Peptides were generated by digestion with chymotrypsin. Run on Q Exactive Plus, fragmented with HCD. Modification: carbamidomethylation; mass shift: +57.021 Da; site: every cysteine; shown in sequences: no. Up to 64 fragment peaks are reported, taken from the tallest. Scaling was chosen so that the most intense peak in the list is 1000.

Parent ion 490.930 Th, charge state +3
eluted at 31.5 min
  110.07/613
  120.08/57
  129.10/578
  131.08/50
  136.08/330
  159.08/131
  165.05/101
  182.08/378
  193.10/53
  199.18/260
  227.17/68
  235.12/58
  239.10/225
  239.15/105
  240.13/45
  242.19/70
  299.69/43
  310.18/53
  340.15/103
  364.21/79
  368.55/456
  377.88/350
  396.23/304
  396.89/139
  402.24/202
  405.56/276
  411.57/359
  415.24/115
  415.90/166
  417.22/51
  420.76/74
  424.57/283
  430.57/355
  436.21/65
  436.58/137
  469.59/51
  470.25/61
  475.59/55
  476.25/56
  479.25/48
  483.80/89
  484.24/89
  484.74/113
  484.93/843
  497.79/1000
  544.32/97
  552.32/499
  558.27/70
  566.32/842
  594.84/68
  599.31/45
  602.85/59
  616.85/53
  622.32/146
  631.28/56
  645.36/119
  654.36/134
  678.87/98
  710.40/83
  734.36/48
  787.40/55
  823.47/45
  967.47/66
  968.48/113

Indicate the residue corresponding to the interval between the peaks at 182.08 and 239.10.
The step is 57.02; glycine (G) has residue mass 57.02 and matches it.

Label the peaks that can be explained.
y1 = 182.08; y2 = 239.10; y3 = 340.15; b5 2+ = 299.69; b6 2+ = 364.21; b7 2+ = 420.76; b9 2+ = 497.79; b10 2+ = 566.32; b11 2+ = 616.85; b12 2+ = 645.36; y11-H2O 2+ = 599.31; b2-NH3 = 239.15; b6-NH3 = 710.40; b7-NH3 = 823.47; precursor-H2O 3+ = 484.93; int. TG-CO = 131.08; int. TG = 159.08; immonium H = 110.07; immonium Y = 136.08

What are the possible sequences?
VRVSRELPGHTGY
Confidence: 99%

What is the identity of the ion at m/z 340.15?
The peak at m/z 340.15 is y3: the last 3 residues (TGY), charge 1+.

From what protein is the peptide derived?
Guanine nucleotide-binding protein G(I)/G(S)/G(T) subunit beta-2 (GNB2, P62879), residues 133 to 145 (shared; other genes: 1).

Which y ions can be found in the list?
y1, y2 and y3.